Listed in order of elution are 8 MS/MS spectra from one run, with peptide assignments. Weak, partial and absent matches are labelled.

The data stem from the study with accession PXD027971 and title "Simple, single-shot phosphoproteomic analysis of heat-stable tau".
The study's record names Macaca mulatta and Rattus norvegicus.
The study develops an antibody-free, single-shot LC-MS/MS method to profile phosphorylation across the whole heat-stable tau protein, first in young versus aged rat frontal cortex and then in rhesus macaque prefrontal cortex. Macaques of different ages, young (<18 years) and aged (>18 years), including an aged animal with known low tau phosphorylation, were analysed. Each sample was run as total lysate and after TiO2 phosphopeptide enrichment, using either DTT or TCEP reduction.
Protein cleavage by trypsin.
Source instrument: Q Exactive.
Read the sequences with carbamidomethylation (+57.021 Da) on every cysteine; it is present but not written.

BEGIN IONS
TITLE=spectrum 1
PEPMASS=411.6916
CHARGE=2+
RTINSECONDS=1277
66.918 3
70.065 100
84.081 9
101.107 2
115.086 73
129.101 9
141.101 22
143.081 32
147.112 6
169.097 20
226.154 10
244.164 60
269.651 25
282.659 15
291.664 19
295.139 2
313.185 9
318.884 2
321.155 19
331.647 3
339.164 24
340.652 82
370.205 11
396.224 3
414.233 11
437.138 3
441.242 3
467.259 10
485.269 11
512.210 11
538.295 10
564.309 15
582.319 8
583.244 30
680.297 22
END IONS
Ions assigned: [(70.065, "imm P"), (84.081, "imm K-NH3"), (101.107, "imm K"), (129.101, "y1-H2O"), (141.101, "a2"), (147.112, "y1"), (169.097, "b2"), (226.154, "y2-H2O"), (244.164, "y2"), (485.269, "y5-H3PO4"), (583.244, "y5")]
First choice: APAT[Phospho]SAPK (confidence 55%) or APATS[Phospho]APK (confidence 40%)
The peaks do not settle the modification site.

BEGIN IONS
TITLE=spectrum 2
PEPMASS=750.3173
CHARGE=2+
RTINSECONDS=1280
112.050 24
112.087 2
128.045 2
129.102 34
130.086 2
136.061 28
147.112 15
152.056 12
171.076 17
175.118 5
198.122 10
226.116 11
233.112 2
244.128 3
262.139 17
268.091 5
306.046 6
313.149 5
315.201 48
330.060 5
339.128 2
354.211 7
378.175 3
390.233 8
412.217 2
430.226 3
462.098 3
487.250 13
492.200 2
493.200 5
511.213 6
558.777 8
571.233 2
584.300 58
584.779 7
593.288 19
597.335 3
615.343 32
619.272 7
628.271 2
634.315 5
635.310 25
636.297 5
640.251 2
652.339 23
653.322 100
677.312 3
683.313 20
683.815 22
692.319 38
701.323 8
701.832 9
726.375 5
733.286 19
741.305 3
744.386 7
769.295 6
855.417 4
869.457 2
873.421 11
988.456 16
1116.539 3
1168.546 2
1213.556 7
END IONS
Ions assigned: [(129.102, "y1-H2O"), (130.086, "y1-NH3"), (147.112, "y1"), (244.128, "y2-H2O"), (262.139, "y2"), (354.211, "internal-PQK"), (390.233, "y3"), (558.777, "y9 2+"), (593.288, "y10-H3PO4 2+"), (597.335, "y5-H2O"), (615.343, "y5"), (628.271, "b11-H3PO4 2+"), (701.323, "precursor-H3PO4 2+"), (726.375, "y6-H2O"), (741.305, "precursor-H2O 2+"), (744.386, "y6"), (855.417, "y7-H2O"), (873.421, "y7"), (988.456, "y8"), (1116.539, "y9")]
First choice: ESS[Phospho]KDEEPQKDK (confidence 90%) or ES[Phospho]SKDEEPQKDK (confidence 10%)
The peaks do not settle the modification site.
Modifications: phosphorylation on S3
Theoretical neutral mass: 1498.6188 Da
Error: +0.8 ppm
Share of listed intensity explained: 26%
Bond coverage: 8 of 11
Order not fixed by the main ion series: E1-S3, P8-Q9

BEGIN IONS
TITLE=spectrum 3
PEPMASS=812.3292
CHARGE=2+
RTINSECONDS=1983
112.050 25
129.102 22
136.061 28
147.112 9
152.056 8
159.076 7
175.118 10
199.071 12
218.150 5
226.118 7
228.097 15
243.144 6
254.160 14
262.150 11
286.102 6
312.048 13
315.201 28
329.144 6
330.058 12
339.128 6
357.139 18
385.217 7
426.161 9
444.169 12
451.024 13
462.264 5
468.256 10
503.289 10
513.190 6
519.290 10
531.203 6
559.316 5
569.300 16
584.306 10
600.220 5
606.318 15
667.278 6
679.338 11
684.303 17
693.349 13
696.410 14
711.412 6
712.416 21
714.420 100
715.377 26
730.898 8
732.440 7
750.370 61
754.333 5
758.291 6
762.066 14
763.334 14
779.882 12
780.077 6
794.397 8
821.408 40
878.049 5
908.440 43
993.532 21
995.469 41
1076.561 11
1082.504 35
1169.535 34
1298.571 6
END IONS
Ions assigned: [(159.076, "b2"), (175.118, "y1"), (228.097, "b3-H3PO4"), (262.150, "y2"), (357.139, "b4-H3PO4"), (444.169, "b5-H3PO4"), (462.264, "y4"), (519.290, "y5"), (531.203, "b6-H3PO4"), (606.318, "y6"), (684.303, "y15-H3PO4 2+"), (693.349, "y7"), (750.370, "y8"), (763.334, "precursor-H3PO4 2+"), (821.408, "y9"), (908.440, "y10"), (995.469, "y11"), (1082.504, "y12"), (1169.535, "y13"), (1298.571, "y14")]
First choice: TGS[Phospho]ESSSSAGSSGSLSR (confidence 98%)
Modifications: phosphorylation on S3
Theoretical neutral mass: 1622.6421 Da
Error: +1.1 ppm
Share of listed intensity explained: 41%
Bond coverage: 14 of 16
Order not fixed by the main ion series: T1-G2, S14-L15

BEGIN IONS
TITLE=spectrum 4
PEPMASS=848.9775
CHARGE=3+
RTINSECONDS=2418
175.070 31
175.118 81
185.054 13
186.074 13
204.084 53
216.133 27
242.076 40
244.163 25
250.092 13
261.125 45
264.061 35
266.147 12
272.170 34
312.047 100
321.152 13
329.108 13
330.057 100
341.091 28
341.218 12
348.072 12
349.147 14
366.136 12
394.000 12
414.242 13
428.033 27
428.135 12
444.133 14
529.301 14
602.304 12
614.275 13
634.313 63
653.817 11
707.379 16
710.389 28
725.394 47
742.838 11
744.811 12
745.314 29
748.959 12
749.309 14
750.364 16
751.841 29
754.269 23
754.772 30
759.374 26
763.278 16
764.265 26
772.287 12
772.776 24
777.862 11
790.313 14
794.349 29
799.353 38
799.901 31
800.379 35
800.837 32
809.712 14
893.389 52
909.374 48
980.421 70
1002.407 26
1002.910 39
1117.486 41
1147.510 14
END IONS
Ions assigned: [(175.118, "y1"), (185.054, "b2-H3PO4"), (242.076, "b3-H3PO4"), (329.108, "b4-H3PO4"), (444.133, "b5-H3PO4"), (634.313, "y6"), (744.811, "y14 2+"), (794.349, "y15 2+"), (893.389, "y9"), (909.374, "y17 2+"), (980.421, "y10"), (1002.407, "y19 2+"), (1002.910, "y19 2+ isotope"), (1117.486, "y11")]
First choice: DS[Phospho]GSDGEDDVNEQHSGSDTGSVDR (confidence 75%) or DSGS[Phospho]DGEDDVNEQHSGSDTGSVDR (confidence 25%)
The peaks do not settle the modification site.

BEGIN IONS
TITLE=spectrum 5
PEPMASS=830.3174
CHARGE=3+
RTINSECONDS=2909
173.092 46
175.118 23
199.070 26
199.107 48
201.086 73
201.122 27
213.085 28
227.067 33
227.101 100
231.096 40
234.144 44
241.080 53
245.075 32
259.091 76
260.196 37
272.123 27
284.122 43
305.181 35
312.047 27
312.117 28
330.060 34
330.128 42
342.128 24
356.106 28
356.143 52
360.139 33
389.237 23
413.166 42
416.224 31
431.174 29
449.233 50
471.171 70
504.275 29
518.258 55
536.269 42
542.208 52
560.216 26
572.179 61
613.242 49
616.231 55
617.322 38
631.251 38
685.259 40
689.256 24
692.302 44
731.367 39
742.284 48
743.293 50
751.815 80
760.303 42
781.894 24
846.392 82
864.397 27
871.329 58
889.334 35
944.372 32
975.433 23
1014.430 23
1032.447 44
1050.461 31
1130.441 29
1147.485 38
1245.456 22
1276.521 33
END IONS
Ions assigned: [(173.092, "a2"), (199.107, "internal-EP-CO"), (201.086, "b2"), (213.085, "internal-ET-H2O"), (227.067, "internal-ED-H2O"), (227.101, "internal-EP"), (231.096, "internal-ET"), (234.144, "y2"), (241.080, "internal-EE-H2O"), (245.075, "internal-ED"), (259.091, "internal-EE"), (284.122, "b3-H2O"), (305.181, "y3"), (312.117, "internal-EEA-H2O"), (330.128, "internal-EEA"), (342.128, "internal-ETE-H2O"), (356.143, "internal-EEP"), (360.139, "internal-ETE"), (413.166, "b4-H2O"), (431.174, "b4"), (449.233, "y5"), (471.171, "internal-PEED"), (518.258, "y6-H3PO4"), (542.208, "b5-H2O"), (560.216, "b5"), (613.242, "b6-H2O"), (616.231, "y6"), (617.322, "y7-H3PO4"), (631.251, "b6"), (731.367, "y8-H3PO4"), (742.284, "b7-H2O"), (751.815, "y15-H3PO4 2+"), (760.303, "b7"), (846.392, "y9-H3PO4"), (871.329, "b8-H2O"), (889.334, "b8"), (944.372, "y9"), (975.433, "y10-H3PO4"), (1032.447, "y11-H3PO4"), (1147.485, "y12-H3PO4"), (1245.456, "y12"), (1276.521, "y13-H3PO4")]
First choice: AETEEAEEPEEDGEDNVS[Phospho]GSASK (confidence 90%) or AETEEAEEPEEDGEDNVSGS[Phospho]ASK (confidence 10%)
The peaks do not settle the modification site.
Modifications: phosphorylation on S18
Theoretical neutral mass: 2487.9286 Da
Error: +0.7 ppm
Share of listed intensity explained: 73%
Bond coverage: 12 of 22
Order not fixed by the main ion series: A1-E2, T3-E4, P9-E11, D12-E14, D15-V17, G19-S20, S22-K23

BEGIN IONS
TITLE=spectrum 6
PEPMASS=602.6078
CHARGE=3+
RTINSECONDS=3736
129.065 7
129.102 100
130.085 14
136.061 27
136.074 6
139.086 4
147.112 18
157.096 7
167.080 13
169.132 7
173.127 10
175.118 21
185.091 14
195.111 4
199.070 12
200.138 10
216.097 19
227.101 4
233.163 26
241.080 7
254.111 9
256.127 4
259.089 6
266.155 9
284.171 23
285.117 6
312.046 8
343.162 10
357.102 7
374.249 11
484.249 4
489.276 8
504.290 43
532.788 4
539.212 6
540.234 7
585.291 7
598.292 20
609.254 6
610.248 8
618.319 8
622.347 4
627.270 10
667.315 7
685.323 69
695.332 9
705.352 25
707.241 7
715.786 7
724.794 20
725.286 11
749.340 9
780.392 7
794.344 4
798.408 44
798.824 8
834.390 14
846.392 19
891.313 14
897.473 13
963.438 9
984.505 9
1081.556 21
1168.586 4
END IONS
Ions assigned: [(129.102, "y1-H2O"), (130.085, "y1-NH3"), (147.112, "y1"), (199.070, "b2-NH3"), (216.097, "b2"), (256.127, "internal-PSA"), (284.171, "y2"), (285.117, "b3-H3PO4"), (343.162, "y6 2+"), (484.249, "y4"), (540.234, "b6-H3PO4"), (598.292, "y5"), (627.270, "b7-H3PO4"), (667.315, "y6-H2O"), (685.323, "y6"), (707.241, "b7-H2O"), (780.392, "y7-H2O"), (798.408, "y7"), (891.313, "b9-H2O"), (897.473, "y8"), (984.505, "y9"), (1081.556, "y10"), (1168.586, "y11")]
First choice: TNS[Phospho]PSASPSVLSNAEHK (confidence 85%) or TNSPS[Phospho]ASPSVLSNAEHK (confidence 5%)
The peaks do not settle the modification site.
Modifications: phosphorylation on S3
Theoretical neutral mass: 1804.7993 Da
Error: +1.3 ppm
Share of listed intensity explained: 50%
Bond coverage: 11 of 16
Order not fixed by the main ion series: T1-N2, S3-A6, A14-E15

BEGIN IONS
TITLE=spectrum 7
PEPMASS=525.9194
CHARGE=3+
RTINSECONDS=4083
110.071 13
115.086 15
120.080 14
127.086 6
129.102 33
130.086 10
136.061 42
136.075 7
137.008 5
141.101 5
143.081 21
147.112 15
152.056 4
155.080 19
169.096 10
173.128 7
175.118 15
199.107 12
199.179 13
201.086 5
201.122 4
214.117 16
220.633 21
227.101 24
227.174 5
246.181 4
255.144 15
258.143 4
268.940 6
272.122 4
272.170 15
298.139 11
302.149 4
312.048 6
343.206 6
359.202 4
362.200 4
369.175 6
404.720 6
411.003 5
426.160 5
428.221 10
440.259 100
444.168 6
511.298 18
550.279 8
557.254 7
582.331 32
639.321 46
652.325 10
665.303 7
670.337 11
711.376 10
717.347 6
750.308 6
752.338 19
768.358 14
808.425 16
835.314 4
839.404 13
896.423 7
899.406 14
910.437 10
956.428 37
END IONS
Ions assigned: [(175.118, "y1"), (199.179, "a2"), (220.633, "y4 2+"), (227.174, "b2"), (255.144, "y2-NH3"), (272.122, "internal-EAA"), (272.170, "y2"), (298.139, "internal-PEA"), (343.206, "y3"), (369.175, "internal-PEAA"), (404.720, "y8 2+"), (440.259, "y4"), (511.298, "y5"), (582.331, "y6"), (670.337, "b7-H3PO4"), (711.376, "y7"), (750.308, "b7-H2O"), (808.425, "y8"), (896.423, "b9-H3PO4")]
First choice: ILTGS[Phospho]SEPEAAPAPR (confidence 45%) or ILTGSS[Phospho]EPEAAPAPR (confidence 30%) or ILT[Phospho]GSSEPEAAPAPR (confidence 25%)
The peaks do not settle the modification site.

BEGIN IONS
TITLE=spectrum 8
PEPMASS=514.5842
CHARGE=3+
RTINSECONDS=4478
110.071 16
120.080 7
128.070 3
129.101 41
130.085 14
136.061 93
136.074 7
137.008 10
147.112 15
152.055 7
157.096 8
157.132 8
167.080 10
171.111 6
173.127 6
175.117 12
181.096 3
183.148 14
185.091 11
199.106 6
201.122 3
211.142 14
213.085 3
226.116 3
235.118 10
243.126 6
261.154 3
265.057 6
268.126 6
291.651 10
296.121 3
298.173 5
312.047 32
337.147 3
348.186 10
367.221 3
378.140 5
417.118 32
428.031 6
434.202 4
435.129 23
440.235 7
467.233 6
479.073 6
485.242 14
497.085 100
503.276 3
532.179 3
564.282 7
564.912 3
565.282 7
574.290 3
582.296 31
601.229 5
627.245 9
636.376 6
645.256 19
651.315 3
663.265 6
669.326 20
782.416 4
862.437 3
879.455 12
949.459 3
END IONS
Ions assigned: [(110.071, "imm H"), (129.101, "y1-H2O"), (130.085, "y1-NH3"), (147.112, "y1"), (183.148, "a2"), (211.142, "b2"), (243.126, "y4 2+"), (261.154, "y2"), (291.651, "y5 2+"), (298.173, "internal-SPL"), (348.186, "y3"), (378.140, "b3"), (440.235, "y8 2+"), (467.233, "y4-H2O"), (485.242, "y4"), (564.282, "y5-H2O"), (574.290, "y11-NH3 2+"), (582.296, "y5"), (645.256, "b6-H2O"), (651.315, "y6-H2O"), (663.265, "b6"), (669.326, "y6"), (782.416, "y7"), (862.437, "y8-NH3"), (879.455, "y8"), (949.459, "y9-NH3")]
First choice: LPS[Phospho]PTSPLSPHSNK (confidence 85%) or LPSPTS[Phospho]PLSPHSNK (confidence 10%) or LPSPT[Phospho]SPLSPHSNK (confidence 5%)
The peaks do not settle the modification site.
Modifications: phosphorylation on S3
Theoretical neutral mass: 1540.7287 Da
Error: +1.4 ppm
Share of listed intensity explained: 38%
Bond coverage: 10 of 13
Order not fixed by the main ion series: L1-P2, P4-S6